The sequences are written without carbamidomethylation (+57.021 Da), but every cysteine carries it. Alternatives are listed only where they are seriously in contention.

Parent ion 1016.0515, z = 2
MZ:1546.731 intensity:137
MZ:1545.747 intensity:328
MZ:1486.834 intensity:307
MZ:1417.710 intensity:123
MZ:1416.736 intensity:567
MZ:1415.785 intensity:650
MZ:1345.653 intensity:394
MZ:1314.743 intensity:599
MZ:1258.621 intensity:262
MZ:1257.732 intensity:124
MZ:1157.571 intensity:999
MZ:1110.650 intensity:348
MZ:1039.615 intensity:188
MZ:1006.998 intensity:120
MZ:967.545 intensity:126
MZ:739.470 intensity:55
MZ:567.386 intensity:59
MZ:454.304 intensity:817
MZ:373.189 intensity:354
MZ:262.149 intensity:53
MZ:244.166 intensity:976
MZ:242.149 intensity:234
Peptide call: VSTEQATGFANSVTALPIPK
Certainty: 90%
Elemental formula: C90H147N23O30
Calculated monoisotopic mass: 2030.0684 Da
Explained intensity: 53%
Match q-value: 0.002
Taxon: Pseudomonas putida
Assignments: {"y2": 244.166, "y4": 454.304, "y5": 567.386, "y7": 739.470, "y10": 1039.615, "y11": 1110.650, "y12": 1257.732, "y13": 1314.743, "y14": 1415.785, "y15": 1486.834}

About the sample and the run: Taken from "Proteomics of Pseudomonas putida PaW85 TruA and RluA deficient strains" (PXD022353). Material from Pseudomonas putida KT2440 was analysed. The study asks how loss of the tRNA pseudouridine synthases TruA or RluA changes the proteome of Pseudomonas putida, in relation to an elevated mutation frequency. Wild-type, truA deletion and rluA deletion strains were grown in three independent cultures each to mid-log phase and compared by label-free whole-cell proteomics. Conditions of this sample: strain: PaW85 (KT2440 isogenic); material: whole cells; genotype: wild type; medium: M9 glucose + casamino acids; time: mid-log phase. Digest: trypsin. Source instrument: LTQ Orbitrap XL.